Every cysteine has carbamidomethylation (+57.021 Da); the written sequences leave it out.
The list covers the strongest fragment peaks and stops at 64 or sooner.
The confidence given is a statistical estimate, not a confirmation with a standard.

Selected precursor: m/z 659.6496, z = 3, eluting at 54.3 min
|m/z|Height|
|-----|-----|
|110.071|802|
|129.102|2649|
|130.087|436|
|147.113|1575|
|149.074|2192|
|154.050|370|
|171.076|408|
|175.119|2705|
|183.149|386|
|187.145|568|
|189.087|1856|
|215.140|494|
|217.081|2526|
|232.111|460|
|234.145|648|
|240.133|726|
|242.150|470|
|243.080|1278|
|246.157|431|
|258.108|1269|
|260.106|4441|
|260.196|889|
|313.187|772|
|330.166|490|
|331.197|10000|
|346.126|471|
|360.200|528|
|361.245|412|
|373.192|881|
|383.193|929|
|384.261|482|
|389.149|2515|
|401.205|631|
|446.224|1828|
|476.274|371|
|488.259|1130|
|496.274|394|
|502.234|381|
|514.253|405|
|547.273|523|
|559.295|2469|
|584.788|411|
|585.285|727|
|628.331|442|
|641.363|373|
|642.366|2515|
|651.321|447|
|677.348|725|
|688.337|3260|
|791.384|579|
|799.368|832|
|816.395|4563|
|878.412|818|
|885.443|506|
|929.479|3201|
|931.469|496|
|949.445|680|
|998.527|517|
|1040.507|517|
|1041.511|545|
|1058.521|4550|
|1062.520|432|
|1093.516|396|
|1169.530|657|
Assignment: SEEPLKAEGSASNSNSELK
Probability correct: 99%
Error: -3.3 ppm | Matched intensity: 19% | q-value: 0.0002 | Measured neutral mass: 1975.927 Da
Marked peaks:
- 129.102: y1-H2O
- 130.087: y1-NH3
- 147.113: y1
- 189.087: a2
- 217.081: b2
- 260.196: y2
- 330.166: y6-H2O^2
- 346.126: b3
- 476.274: y4
- 584.788: b12-H2O^2
- 677.348: y6
- 791.384: y7
- 878.412: y8
- 949.445: y9
- 1093.516: y11
- 1169.530: b12-NH3
Another precursor seems to contribute: MQELQEAQNAR (2+), giving y1 175.119, y2 246.157, b2 260.106, y3 360.200, b3 389.149, y4 488.259, b4 502.234, y5 559.295, y6 688.337, y7 816.395, y8 929.479, y9 1058.521

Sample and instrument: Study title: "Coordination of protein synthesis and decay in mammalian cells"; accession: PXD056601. The biological source of the sample is Mus musculus. The digesting enzyme was trypsin. Mass spectrometer: Orbitrap Exploris 480. Fragmentation method: HCD.